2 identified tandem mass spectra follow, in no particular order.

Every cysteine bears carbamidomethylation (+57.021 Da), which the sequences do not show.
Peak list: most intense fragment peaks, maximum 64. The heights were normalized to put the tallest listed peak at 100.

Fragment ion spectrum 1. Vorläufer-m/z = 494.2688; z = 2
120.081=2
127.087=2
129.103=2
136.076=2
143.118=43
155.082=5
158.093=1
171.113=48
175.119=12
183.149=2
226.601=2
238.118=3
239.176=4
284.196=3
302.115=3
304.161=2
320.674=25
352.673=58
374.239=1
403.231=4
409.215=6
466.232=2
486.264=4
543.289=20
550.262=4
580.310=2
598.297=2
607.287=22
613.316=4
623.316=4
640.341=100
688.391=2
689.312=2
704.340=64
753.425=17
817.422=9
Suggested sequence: AVLPGM[+15.9949]VER
How sure: near certain
Calculated mass: 986.5219 Da
Mass error: +1.2 ppm
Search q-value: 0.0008
Protein match: NADP-dependent 3-hydroxy acid dehydrogenase YdfG (ydfG, Q8X505)
Organism: Escherichia coli
Explained peaks:
120.081=2 unknown
127.087=2 internal PG-CO
129.103=2 unknown
136.076=2 unknown
143.118=43 a2
155.082=5 internal PG
158.093=1 y1-NH3
171.113=48 b2
175.119=12 y1
183.149=2 unknown
226.601=2 unknown
238.118=3 unknown
239.176=4 unknown
284.196=3 b3
302.115=3 internal PGM[+15.9949]
304.161=2 y2
320.674=25 y6-CH4SO^2
352.673=58 y6^2
374.239=1 unknown
403.231=4 y3
409.215=6 y7^2
466.232=2 unknown
486.264=4 y4-CH4SO
543.289=20 y5-CH4SO
550.262=4 y4
580.310=2 unknown
598.297=2 unknown
607.287=22 y5
613.316=4 unknown
623.316=4 unknown
640.341=100 y6-CH4SO
688.391=2 unknown
689.312=2 unknown
704.340=64 y6
753.425=17 y7-CH4SO
817.422=9 y7

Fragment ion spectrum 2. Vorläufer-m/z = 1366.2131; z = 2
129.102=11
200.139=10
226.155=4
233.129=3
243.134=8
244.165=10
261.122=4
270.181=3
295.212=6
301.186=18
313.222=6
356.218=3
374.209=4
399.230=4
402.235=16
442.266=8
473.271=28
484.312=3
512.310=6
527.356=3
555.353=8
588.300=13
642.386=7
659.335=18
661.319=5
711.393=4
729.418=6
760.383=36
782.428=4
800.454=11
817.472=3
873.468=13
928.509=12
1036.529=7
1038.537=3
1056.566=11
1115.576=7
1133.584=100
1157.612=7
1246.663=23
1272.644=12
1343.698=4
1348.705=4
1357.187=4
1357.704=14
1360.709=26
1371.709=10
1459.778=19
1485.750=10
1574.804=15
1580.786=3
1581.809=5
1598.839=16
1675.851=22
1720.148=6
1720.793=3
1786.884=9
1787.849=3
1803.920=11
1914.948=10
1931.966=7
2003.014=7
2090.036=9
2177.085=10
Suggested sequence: AKIELSSAQQTDVNLPYITADATGPK
How sure: near certain
Calculated mass: 2730.4076 Da
Mass error: +1.5 ppm
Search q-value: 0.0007
Protein match: Chaperone protein DnaK (dnaK, P0A6Z0)
Organism: Escherichia coli
Explained peaks:
129.102=11 y1-H2O
200.139=10 b2
226.155=4 y2-H2O
233.129=3 internal PY-CO
243.134=8 internal IE
244.165=10 y2
261.122=4 internal PY
270.181=3 unknown
295.212=6 b3-H2O
301.186=18 y3
313.222=6 b3
356.218=3 internal IEL
374.209=4 internal LPY
399.230=4 unknown
402.235=16 y4
442.266=8 b4
473.271=28 y5
484.312=3 internal KIEL
512.310=6 unknown
527.356=3 a5
555.353=8 b5
588.300=13 y6
642.386=7 b6
659.335=18 y7
661.319=5 internal PYITAD
711.393=4 unknown
729.418=6 b7
760.383=36 y8
782.428=4 unknown
800.454=11 b8
817.472=3 unknown
873.468=13 y9
928.509=12 b9
1036.529=7 y10
1038.537=3 unknown
1056.566=11 b10
1115.576=7 y11-H2O
1133.584=100 y11
1157.612=7 b11
1246.663=23 y12
1272.644=12 b12
1343.698=4 unknown
1348.705=4 unknown
1357.187=4 unknown
1357.704=14 parent-NH3^2
1360.709=26 y13
1371.709=10 b13
1459.778=19 y14
1485.750=10 b14
1574.804=15 y15
1580.786=3 unknown
1581.809=5 b15-NH3
1598.839=16 b15
1675.851=22 y16
1720.148=6 unknown
1720.793=3 unknown
1786.884=9 y17-NH3
1787.849=3 unknown
1803.920=11 y17
1914.948=10 y18-NH3
1931.966=7 y18
2003.014=7 y19
2090.036=9 y20
2177.085=10 y21

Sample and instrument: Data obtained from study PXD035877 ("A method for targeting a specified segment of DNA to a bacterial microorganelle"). Sample from Escherichia coli. The study repurposes the Citrobacter freundii propanediol utilisation (Pdu) microcompartment, expressed in Escherichia coli, to package a specified DNA segment via an engineered LacI repressor targeted into the shell lumen. Twin-Strep-tagged microcompartments were affinity-purified, separated by SDS-PAGE, and selected gel bands were analysed by mass spectrometry to identify shell proteins and the PduD(1-18)-LacI-EGFP fusion. Strep-Tactin XT affinity-purified microcompartments separated by SDS-PAGE; ~5 mm gel bands reduced, alkylated, trypsin digested; nano C18 LC with NanoMate electrospray, Bruker solariX XR FT-ICR, HCD MS/MS, Sequest HT search. Protein cleavage by trypsin. Fragmentation = HCD.